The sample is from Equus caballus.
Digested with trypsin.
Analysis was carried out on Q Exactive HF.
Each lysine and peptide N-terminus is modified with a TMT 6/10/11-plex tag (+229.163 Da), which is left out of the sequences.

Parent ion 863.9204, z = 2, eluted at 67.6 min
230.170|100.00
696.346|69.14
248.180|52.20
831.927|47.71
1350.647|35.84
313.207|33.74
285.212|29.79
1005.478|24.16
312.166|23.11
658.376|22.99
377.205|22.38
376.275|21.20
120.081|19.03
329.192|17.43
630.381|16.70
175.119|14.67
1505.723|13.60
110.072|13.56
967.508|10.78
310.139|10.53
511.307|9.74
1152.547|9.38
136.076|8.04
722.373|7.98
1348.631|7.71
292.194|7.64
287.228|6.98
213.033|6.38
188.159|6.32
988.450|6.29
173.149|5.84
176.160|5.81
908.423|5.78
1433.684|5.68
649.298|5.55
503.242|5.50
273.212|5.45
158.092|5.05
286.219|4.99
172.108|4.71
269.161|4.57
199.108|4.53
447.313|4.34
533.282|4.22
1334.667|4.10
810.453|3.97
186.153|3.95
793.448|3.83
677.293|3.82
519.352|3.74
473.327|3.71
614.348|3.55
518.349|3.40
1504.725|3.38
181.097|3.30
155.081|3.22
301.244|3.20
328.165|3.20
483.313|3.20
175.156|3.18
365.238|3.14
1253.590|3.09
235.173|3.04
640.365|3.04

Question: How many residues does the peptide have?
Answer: 13 residues.

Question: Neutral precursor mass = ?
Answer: 1725.826 Da = 2 × (m/z − 1.00728).

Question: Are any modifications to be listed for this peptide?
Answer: Yes, record oxidation on M1.

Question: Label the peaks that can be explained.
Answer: 175.119 y1, 329.192 y3, 533.282 y5, 696.346 y6, 908.423 y8, 1005.478 y9, 503.242 y9^2, 1152.547 y10, 1253.590 y11, 1350.647 y12, 377.205 b1, 722.373 b4, 158.092 y1-17, 312.166 y3-17, 988.450 y9-17, 511.307 b3-64, 658.376 b4-64, 967.508 b7-64, 1334.667 b10-64, 831.927 precursor-64^2, 310.139 PPD internal, 677.293 PPDYGF internal, 120.081 imm. F, 136.076 imm. Y, 230.170 whole tag

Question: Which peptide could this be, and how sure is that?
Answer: M[+15.9949]PTFPPDYGFPGR (99%)

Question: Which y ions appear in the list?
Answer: y1, y3, y5, y6, y8, y9, y10, y11 and y12.